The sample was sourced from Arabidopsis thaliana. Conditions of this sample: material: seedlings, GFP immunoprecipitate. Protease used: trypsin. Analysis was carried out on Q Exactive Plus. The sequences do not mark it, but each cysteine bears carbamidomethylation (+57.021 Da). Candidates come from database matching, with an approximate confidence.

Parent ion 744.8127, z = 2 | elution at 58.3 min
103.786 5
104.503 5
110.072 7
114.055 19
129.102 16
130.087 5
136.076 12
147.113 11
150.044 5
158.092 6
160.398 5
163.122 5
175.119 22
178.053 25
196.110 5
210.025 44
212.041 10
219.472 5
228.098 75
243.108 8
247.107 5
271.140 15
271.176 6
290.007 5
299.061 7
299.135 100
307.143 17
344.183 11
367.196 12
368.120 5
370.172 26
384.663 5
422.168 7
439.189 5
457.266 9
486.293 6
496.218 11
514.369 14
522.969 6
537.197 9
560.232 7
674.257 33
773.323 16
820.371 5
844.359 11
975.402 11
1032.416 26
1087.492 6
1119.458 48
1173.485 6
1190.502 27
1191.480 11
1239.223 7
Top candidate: (ac)-ANAASGMAVHDDCK [0.99]
Molecular formula: C58H93N19O23S2; Theoretical neutral mass: 1487.6133 Da; Precursor mass error: -1.7 ppm; Share of listed intensity explained: 64%; Bond coverage: 13 of 13; Stretches of unproven order: none
Labelled peaks: {"147.11": "y1", "307.14": "y2", "422.17": "y3", "537.20": "y4", "674.26": "y5", "773.32": "y6", "844.36": "y7", "975.40": "y8", "1032.42": "y9", "1119.46": "y10", "560.23": "y10^2", "1190.50": "y11", "114.06": "b1", "228.10": "b2", "299.14": "b3", "370.17": "b4", "129.10": "y1-18", "130.09": "y1-17", "439.19": "b5-18", "496.22": "b6-18", "271.14": "a3", "368.12": "internal HDD", "110.07": "immonium H"}